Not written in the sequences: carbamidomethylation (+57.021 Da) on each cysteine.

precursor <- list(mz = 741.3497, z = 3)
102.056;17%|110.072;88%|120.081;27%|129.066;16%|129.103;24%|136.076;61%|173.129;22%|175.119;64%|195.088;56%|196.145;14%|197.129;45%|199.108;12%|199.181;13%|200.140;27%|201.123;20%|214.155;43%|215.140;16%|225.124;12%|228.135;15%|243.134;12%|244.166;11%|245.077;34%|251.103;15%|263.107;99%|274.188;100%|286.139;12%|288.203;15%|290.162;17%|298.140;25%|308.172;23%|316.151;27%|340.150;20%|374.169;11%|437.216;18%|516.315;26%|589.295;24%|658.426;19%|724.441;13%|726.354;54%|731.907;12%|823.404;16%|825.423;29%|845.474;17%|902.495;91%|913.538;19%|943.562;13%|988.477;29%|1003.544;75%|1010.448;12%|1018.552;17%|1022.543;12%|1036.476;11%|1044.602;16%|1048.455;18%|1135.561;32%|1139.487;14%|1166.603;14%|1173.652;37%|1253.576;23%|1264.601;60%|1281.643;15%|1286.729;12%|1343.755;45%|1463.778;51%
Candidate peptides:
  QIDEASNTVEFYVHAEDVR (90%)
Calculated mass: 2221.0287 Da
Mass error: -0.7 ppm
Explained intensity: 37%
Bonds covered: 7 of 18
Protein: Mycothiol-dependent maleylpyruvate isomerase metal-binding domain-containing protein (SRIMR7_30865, A0ABY3Z9X1)
Protein positions: 94-112
Measured neutral mass: 2221.027 Da
Residues the ladder does not order: Q1-V9, F11-Y12, A15-D17
Annotation: {"274.188": "y2", "110.072": "imm(H)", "175.119": "y1", "136.076": "imm(Y)", "1264.601": "y10", "726.354": "y6", "214.155": "a2", "1135.561": "y9", "825.423": "y7", "120.081": "imm(F)", "589.295": "y5", "308.172": "internal VHA", "340.150": "b3-NH3", "437.216": "internal VHAE", "102.056": "imm(E)", "225.124": "b2-NH3", "374.169": "internal ASNT"}

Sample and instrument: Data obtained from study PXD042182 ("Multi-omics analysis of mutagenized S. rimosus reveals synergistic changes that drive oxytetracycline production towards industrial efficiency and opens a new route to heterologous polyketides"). The sample was taken from Streptomyces rimosus subsp. rimosus. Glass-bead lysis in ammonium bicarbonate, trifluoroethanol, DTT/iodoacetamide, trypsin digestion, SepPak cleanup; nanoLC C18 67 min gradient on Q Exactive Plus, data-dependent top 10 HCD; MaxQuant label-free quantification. Conditions of this sample: material: cells. Enzymatic digestion was performed using trypsin. Peaks come from MaxQuant's processed lists, in which most multiply charged fragments are given as 1+.